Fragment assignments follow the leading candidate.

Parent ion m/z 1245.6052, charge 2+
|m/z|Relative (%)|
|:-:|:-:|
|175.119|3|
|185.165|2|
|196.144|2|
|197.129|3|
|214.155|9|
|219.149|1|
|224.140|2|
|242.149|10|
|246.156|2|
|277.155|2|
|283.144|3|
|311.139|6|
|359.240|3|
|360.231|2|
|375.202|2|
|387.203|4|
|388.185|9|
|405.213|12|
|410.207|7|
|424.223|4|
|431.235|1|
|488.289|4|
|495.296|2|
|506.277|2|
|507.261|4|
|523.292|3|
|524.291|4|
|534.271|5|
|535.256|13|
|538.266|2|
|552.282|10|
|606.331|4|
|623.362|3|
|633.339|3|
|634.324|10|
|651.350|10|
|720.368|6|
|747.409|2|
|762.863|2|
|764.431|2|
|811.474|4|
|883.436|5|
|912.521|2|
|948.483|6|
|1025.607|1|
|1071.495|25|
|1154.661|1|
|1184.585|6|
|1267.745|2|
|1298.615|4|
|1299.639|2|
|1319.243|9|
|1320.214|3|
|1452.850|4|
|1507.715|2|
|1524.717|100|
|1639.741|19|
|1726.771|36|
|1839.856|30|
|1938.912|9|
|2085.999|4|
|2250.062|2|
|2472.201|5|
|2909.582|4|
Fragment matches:
  175.119 y1 +R
  246.156 y2 +A
  359.240 y3 +L
  720.368 y6 +TME
  883.436 y7 +Y
  1071.495 y9 +GM
  1184.585 y10 +I
  1298.615 y11 +N
  1524.717 y13 +PE
  762.863 y13^2+
  1639.741 y14 +D
  1726.771 y15 +S
  1839.856 y16 +L
  1938.912 y17 +V
  2085.999 y18 +F
  242.149 b2 +QI
  405.213 b3 +Y
  552.282 b4 +F
  651.350 b5 +V
  764.431 b6 +L
  224.140 b2-H2O
  387.203 b3-H2O
  388.185 b3-NH3
  534.271 b4-H2O
  535.256 b4-NH3
  633.339 b5-H2O
  634.324 b5-NH3
  747.409 b6-NH3
  948.483 b8-H2O
  214.155 a2
  277.155 internal-IY
  283.144 internal-YF-CO
  311.139 internal-YF
  360.231 internal-FVL
  410.207 internal-YFV
  424.223 internal-IYF
  523.292 internal-IYFV
Proposed sequence: QIYFVLSDPENIGMYTMELAR
Est. probability: 99%
Lower-ranked matches: nothing close
Modifications: none
Elemental formula: C112H172N26O34S2
Error: -0.5 ppm
Intensity explained: 83%
Bond coverage: 15 of 20
Residues whose order the peaks leave open: Q1-I2, P9-E10, G13-M14, T16-E18

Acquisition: The specimen is from Nematostella vectensis. Proteins were subjected to digestion with trypsin. Data acquired on Q Exactive. Note that fragments of known charge are reported as if singly charged.